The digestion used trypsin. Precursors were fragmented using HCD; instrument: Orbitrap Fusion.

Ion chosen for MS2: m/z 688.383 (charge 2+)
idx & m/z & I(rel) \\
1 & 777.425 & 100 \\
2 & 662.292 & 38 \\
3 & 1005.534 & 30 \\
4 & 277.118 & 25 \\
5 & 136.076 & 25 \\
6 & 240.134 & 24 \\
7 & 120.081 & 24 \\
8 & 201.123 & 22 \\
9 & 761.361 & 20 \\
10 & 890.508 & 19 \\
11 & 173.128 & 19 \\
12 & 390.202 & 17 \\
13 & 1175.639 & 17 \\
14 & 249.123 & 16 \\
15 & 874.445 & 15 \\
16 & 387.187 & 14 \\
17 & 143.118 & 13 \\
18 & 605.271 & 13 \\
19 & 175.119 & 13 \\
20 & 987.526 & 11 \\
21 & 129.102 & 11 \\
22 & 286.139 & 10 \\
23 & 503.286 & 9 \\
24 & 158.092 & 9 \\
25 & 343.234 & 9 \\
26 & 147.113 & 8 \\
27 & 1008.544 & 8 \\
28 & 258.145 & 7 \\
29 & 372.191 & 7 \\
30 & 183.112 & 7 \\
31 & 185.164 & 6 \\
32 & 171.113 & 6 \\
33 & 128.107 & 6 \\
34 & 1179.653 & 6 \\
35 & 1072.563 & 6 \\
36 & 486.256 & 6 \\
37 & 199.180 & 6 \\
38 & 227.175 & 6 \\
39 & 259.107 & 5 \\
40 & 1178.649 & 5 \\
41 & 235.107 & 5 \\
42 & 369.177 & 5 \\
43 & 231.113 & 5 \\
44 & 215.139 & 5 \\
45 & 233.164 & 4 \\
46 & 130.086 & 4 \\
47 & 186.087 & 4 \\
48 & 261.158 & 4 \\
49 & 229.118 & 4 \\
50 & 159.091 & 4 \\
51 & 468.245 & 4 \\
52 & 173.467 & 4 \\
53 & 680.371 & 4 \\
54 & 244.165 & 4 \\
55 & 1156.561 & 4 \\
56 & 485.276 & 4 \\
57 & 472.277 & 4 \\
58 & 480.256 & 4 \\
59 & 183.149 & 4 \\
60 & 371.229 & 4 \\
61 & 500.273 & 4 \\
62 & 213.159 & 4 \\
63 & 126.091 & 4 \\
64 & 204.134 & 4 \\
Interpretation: VTGIDIPYTIGAR (confidence 99%)
Calculated monoisotopic mass: 1374.7507 Da
Intensity explained: 53%
Stretches of unproven order: V1-T2, Y8-A12
Assignments: immonium Y = 136.076; internal-GI-CO = 143.118; y1-NH3 = 158.092; internal-GI = 171.113; a2 = 173.128; y1 = 175.119; b2-H2O = 183.112; b2 = 201.123; internal-TI = 215.139; internal-ID = 229.118; b3-H2O = 240.134; b3 = 258.145; internal-GID = 286.139; a4 = 343.234; b4 = 371.229; internal-TGID = 387.187; b5-H2O = 468.245; b5 = 486.256; y6 = 680.371; y7 = 777.425; y8 = 890.508; y9-H2O = 987.526; y9 = 1005.534; y11 = 1175.639